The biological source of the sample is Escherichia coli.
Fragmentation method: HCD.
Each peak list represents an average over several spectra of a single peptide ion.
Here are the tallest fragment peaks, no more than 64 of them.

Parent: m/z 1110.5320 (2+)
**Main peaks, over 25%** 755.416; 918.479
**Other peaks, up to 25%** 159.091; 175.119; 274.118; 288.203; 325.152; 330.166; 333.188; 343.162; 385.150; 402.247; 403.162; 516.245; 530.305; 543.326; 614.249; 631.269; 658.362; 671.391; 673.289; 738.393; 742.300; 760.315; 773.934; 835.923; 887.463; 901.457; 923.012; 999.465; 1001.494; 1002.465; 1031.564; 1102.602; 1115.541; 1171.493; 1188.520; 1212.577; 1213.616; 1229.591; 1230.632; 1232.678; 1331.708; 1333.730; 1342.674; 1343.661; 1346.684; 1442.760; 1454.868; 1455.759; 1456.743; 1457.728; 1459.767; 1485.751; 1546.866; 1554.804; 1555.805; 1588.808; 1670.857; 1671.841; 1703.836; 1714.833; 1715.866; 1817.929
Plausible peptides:
1) WSELDEQ(deam)TQALYPQQNLR, almost certain
PTMs: deamidation on Q7; Chemical formula: C97H146N26O34; Calculated mass: 2219.0495 Da; Explained intensity: 56%; Backbone bonds with an ion: 15 of 17; Protein: Riboflavin biosynthesis protein RibD (ribD, P25539); Protein positions: 208-225; Taxon: Escherichia coli; Residues whose order the peaks leave open: W1-S2, T8-Q9
Ion assignments:
175.119,y1
288.203,y2
402.247,y3
530.305,y4
658.362,y5
755.416,y6
918.479,y7
1031.564,y8
1102.602,y9
1331.708,y11
274.118,b2
403.162,b3
516.245,b4
631.269,b5
760.315,b6
738.393,y6-17
901.457,y7-17
385.150,b3-18
742.300,b6-18
1171.493,b10-18
330.166,SEL internal
159.091,imm. W